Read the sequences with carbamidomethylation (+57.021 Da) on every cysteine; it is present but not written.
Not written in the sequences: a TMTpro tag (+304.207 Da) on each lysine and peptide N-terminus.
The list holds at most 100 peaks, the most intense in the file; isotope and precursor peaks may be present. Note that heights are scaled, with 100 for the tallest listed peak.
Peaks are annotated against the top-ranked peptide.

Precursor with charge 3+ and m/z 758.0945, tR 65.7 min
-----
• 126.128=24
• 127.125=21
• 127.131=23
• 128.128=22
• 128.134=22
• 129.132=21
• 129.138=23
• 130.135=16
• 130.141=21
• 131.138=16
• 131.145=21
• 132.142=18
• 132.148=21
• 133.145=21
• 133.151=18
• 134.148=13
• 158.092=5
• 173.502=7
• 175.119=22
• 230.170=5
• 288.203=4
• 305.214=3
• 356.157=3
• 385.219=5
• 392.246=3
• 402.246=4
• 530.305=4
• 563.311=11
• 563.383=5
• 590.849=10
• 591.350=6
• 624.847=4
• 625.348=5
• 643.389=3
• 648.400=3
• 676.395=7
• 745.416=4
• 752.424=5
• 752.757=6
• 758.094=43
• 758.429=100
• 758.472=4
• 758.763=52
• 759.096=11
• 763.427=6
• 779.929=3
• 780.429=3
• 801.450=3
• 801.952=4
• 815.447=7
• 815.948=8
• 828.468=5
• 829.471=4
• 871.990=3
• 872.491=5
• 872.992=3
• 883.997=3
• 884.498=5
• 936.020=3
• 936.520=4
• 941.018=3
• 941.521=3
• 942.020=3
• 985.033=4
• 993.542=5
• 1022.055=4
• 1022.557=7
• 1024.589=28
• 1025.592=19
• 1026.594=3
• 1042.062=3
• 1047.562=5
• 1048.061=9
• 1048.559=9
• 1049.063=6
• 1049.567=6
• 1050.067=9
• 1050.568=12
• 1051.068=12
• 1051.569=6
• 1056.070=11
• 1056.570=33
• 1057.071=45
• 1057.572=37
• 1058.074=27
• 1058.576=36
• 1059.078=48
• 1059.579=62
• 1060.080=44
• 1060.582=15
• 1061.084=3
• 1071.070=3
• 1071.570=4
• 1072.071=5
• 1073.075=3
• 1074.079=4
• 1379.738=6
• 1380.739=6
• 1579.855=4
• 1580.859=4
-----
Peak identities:
175.119 → y1 +R
288.203 → y2 +L
402.246 → y3 +N
530.305 → y4 +Q
643.389 → y5 +L
828.468 → y7 +NA
1024.589 → y9 +PV
590.849 → y10 2+ +R
883.997 → y16 2+
941.018 → y17 2+ +N
392.246 → b1 +S
563.311 → b3 +NG
676.395 → b4 +I
763.427 → b5 +S
624.847 → b9 2+
779.929 → b12 2+ +PVN
815.447 → b13 2+ +A
871.990 → b14 2+ +L
936.020 → b15 2+ +Q
158.092 → y1-NH3
385.219 → y3-NH3
1379.738 → y12-NH3
1579.855 → y14-NH3
745.416 → b5-H2O
648.400 → a4
752.424 → prec-NH3 3+
758.094 → prec 3+
305.214 → intact tag
126.128 → tag reporter
127.125 → tag reporter
127.131 → tag reporter
128.128 → tag reporter
128.134 → tag reporter
129.132 → tag reporter
129.138 → tag reporter
130.135 → tag reporter
130.141 → tag reporter
131.138 → tag reporter
131.145 → tag reporter
132.142 → tag reporter
132.148 → tag reporter
133.145 → tag reporter
133.151 → tag reporter
134.148 → tag reporter
591.350 → y10 2+ isotope
625.348 → b9 2+ isotope
752.757 → prec-NH3 3+ isotope
758.429 → prec 3+ isotope
758.763 → prec 3+ 2nd isotope
759.096 → prec 3+ 3rd isotope
780.429 → b12 2+ isotope
815.948 → b13 2+ isotope
829.471 → y7 isotope
872.491 → b14 2+ isotope
872.992 → b14 2+ 2nd isotope
884.498 → y16 2+ isotope
936.520 → b15 2+ isotope
941.521 → y17 2+ isotope
942.020 → y17 2+ 2nd isotope
1025.592 → y9 isotope
1026.594 → y9 2nd isotope
1380.739 → y12-NH3 isotope
1580.859 → y14-NH3 isotope
Possible identities: {"SNGISISERPVNALQNLR": "very high, 99%"}
Chemical formula: C90[13C]7H167N29[15N]2O31; Theoretical neutral mass: 2271.2620 Da; Intensity explained: 61%; Residues the ladder does not order: I6-E8, P10-V11

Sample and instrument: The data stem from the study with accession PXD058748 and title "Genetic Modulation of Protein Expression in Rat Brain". Origin (species): Rattus norvegicus. Protein digestion was performed with trypsin. Instrument: Orbitrap Fusion, HCD.